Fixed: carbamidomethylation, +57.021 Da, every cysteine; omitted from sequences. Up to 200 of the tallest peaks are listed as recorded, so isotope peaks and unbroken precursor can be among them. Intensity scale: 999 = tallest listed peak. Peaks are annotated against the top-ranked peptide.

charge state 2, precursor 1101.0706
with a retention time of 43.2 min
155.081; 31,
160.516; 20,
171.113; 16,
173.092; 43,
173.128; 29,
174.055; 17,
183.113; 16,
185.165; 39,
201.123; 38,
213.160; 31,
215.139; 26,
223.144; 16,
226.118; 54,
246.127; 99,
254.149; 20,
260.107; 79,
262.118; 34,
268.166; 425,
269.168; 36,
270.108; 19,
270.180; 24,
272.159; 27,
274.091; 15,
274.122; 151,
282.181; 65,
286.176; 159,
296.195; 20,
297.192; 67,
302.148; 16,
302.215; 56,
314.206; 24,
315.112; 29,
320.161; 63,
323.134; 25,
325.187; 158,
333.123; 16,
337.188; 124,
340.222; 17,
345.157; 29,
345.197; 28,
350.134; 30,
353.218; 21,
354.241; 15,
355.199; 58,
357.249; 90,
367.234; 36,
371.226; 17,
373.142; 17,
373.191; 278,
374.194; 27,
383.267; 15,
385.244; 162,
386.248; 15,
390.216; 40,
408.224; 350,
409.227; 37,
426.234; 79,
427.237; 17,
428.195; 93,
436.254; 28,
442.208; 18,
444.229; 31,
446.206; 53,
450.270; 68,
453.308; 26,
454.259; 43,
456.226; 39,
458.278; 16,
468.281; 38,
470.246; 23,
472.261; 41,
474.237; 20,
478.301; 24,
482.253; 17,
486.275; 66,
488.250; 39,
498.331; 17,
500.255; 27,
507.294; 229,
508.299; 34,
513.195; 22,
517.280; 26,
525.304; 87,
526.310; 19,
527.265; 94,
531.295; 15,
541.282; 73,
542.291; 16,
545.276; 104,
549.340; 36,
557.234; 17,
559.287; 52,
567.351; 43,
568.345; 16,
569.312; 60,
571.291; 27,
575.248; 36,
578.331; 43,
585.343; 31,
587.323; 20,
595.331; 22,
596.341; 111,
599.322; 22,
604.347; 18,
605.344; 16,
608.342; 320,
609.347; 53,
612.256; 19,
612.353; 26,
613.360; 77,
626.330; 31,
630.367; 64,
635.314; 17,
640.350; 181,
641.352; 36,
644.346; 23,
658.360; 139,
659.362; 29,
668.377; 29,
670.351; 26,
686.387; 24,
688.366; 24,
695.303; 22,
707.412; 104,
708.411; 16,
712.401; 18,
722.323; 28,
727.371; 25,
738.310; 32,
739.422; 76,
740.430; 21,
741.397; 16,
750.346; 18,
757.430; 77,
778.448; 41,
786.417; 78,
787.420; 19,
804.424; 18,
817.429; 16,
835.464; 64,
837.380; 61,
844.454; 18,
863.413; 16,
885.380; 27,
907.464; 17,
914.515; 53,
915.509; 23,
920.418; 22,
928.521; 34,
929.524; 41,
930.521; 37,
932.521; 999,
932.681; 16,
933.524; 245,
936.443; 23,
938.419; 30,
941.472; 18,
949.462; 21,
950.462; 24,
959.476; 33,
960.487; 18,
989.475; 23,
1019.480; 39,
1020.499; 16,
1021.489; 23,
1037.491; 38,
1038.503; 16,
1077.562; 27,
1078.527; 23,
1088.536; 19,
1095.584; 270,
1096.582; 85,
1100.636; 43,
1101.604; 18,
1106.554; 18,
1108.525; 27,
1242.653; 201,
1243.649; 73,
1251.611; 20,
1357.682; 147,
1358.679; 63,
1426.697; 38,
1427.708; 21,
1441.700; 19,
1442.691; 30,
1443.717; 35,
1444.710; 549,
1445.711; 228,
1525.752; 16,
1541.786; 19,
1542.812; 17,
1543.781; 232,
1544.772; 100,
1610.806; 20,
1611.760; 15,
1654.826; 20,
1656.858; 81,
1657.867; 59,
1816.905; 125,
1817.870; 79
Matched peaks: b2-H2O+ 155.081 | AV internal 171.113 | b2+ 173.092 | VT-CO internal 173.128 | VT-H2O internal 183.113 | LV-CO internal 185.165 | VT internal 201.123 | LV internal 213.160 | TL internal 215.139 | PGA internal 226.118 | CL-CO internal 246.127 | AVT-H2O internal 254.149 | VC internal 260.107 | AW[+3.9949] internal 262.118 | b3-H2O+ 268.166 | b3-H2O+ isotope 269.168 | AVT internal 272.159 | CL internal 274.122 | b3+ 286.176 | TLV-H2O internal 296.195 | TLV internal 314.206 | y2-NH3+ 320.161 | PGAV internal 325.187 | y2+ 337.188 | SDF internal 350.134 | a4+ 357.249 | b4-H2O+ 367.234 | AVTV internal 371.226 | LVC internal 373.191 | LVC internal isotope 374.194 | b4+ 385.244 | b4+ isotope 386.248 | y3-H2O+ 390.216 | y3+ 408.224 | y3+ isotope 409.227 | PGAVT internal 426.234 | PGAVT internal isotope 427.237 | VCLV internal 472.261 | TLVC internal 474.237 | LVCL internal 486.275 | y4+ 507.294 | y4+ isotope 508.299 | SDFY internal 513.195 | a5+ 517.280 | PGAVTV internal 525.304 | PGAVTV internal isotope 526.310 | b5-H2O+ 527.265 | b5+ 545.276 | y5+ 608.342 | y5+ isotope 609.347 | a6+ 630.367 | b6-H2O+ 640.350 | b6-H2O+ isotope 641.352 | b6+ 658.360 | b6+ isotope 659.362 | y6+ 707.412 | y6+ isotope 708.411 | b7-H2O+ 739.422 | b7-H2O+ isotope 740.430 | b7+ 757.430 | y7+ 778.448 | y8+ 835.464 | b8+ 844.454 | y9-H2O+ 914.515 | y9+ 932.521 | y9+ isotope 933.524 | b9-H2O+ 941.472 | b10-H2O+ 1088.536 | y10+ 1095.584 | y10+ isotope 1096.582 | b10+ 1106.554 | y11+ 1242.653 | y11+ isotope 1243.649 | b11-H2O+ 1251.611 | y12+ 1357.682 | y12+ isotope 1358.679 | y13-H2O+ 1426.697 | y13-H2O+ isotope 1427.708 | y13+ 1444.710 | y13+ isotope 1445.711 | y14+ 1543.781 | y14+ isotope 1544.772 | y15+ 1656.858 | y15+ isotope 1657.867 | y16+ 1816.905
Peptide matches:
  ATLVCLVSDFYPGAVTVAW[+3.9949]K | 0.90
Precursor mass error: +1.3 ppm | Matched intensity: 71% | Cleavages seen: 17 of 19 | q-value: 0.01 | Observed mass: 2200.127 Da

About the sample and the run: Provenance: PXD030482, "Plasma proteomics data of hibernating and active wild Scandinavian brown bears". Species sampled: Ursus arctos arctos. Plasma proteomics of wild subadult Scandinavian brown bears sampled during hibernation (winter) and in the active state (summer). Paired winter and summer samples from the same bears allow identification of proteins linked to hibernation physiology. Digest: trypsin. Fragmentation: HCD; instrument: Q Exactive HF.